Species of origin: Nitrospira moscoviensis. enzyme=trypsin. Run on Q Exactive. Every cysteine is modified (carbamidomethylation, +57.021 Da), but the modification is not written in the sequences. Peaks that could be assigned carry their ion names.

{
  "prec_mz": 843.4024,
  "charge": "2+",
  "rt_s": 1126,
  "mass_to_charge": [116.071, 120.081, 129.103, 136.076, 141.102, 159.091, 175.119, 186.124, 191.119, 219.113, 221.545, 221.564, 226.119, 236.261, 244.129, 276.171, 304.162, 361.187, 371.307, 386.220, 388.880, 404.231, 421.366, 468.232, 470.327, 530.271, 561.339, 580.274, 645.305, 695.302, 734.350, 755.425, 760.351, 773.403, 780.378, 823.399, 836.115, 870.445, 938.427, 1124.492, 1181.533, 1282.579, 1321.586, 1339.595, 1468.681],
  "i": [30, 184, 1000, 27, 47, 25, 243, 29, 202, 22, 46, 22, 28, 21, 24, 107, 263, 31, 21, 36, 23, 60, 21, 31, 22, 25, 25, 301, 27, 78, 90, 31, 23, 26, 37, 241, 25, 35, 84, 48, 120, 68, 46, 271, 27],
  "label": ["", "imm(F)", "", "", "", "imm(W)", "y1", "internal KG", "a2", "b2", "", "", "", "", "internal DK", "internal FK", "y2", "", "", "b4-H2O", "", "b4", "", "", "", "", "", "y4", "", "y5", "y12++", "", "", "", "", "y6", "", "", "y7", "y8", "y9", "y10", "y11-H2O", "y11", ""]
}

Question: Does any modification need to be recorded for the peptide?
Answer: None to report.

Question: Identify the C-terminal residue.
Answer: Arginine, symbol R.

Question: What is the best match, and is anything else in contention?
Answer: AFKGTGWDKDFEER [near certain, 99%]